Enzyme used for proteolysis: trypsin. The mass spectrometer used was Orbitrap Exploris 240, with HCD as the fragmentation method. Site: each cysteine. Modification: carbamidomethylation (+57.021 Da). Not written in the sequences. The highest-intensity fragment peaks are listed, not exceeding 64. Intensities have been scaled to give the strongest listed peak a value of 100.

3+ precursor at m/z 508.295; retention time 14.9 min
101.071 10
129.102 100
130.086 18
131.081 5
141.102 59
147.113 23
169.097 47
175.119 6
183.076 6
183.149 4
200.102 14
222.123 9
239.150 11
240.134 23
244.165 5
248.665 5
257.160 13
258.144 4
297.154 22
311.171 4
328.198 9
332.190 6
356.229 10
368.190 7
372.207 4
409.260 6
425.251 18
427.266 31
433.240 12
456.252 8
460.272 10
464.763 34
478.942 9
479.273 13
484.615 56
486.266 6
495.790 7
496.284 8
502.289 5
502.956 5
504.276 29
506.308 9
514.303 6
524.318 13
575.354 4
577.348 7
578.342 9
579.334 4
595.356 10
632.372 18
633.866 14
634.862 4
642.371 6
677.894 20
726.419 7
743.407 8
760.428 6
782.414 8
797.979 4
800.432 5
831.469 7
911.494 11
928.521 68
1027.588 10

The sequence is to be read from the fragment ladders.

The precursor is at m/z 508.295, its charge is 3+, and its neutral mass is 1521.863 Da.

y series, read from the C-terminus, beginning at water plus a proton (19.018):
y1 147.113: +128.095 = K
y3 332.190: +185.077 = perhaps A + N, or G + Q (order unknown)
y4 433.240: +101.050 = T
y5 504.276: +71.036 = A
y6 632.372: +128.096 = K
y7 760.428: +128.056 = Q
y8 831.469: +71.041 = A
y9 928.521: +97.052 = P
y10 1027.588: +99.067 = V
Remaining mass between the last y ion and MH+: 495.28 = a stretch of undetermined residues

Here is the b series, read from the N-terminus and starting from a proton (1.007):
b2 169.097: +168.090 = perhaps A + P (order unknown)
b3 240.134: +71.037 = A
b4 368.190: +128.056 = Q
b5 496.284: +128.094 = K
b6 595.356: +99.072 = V

From these steps alone: <gap 168.090>AQKVPAQKAT<gap 185.077>K.

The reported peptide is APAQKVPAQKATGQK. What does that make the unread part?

Gap 168.090 -> AP (168.090)
Gap 185.077 -> GQ (185.080)
Whole peptide: calculated 1521.863 Da, measured 1521.863.

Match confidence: 99%
Fragment matches:
101.07: Q immonium
129.10: y(1)-H2O
130.09: y(1)-NH3
141.10: a(2)
147.11: y(1)
169.10: b(2)
200.10: internal-AQ
222.12: b(3)-H2O
240.13: b(3)
257.16: y(2)-H2O
258.14: y(2)-NH3
297.15: internal-PAQ
328.20: internal-AQK
332.19: y(3)
356.23: internal-QKV
368.19: b(4)
372.21: y(7)-NH3++
425.25: internal-PAQK
427.27: internal-AQKV
433.24: y(4)
456.25: y(9)-NH3++
464.76: y(9)++
484.62: y(14)+++
486.27: y(5)-H2O
496.28: b(5)
502.29: parent-H2O+++
504.28: y(5)
514.30: y(10)++
524.32: internal-PAQKV
577.35: b(6)-H2O
578.34: y(11)++
595.36: b(6)
632.37: y(6)
633.87: y(12)-NH3++
642.37: y(12)++
677.89: y(13)++
726.42: y(14)++
743.41: y(7)-NH3
760.43: y(7)
831.47: y(8)
911.49: y(9)-NH3
928.52: y(9)
1027.59: y(10)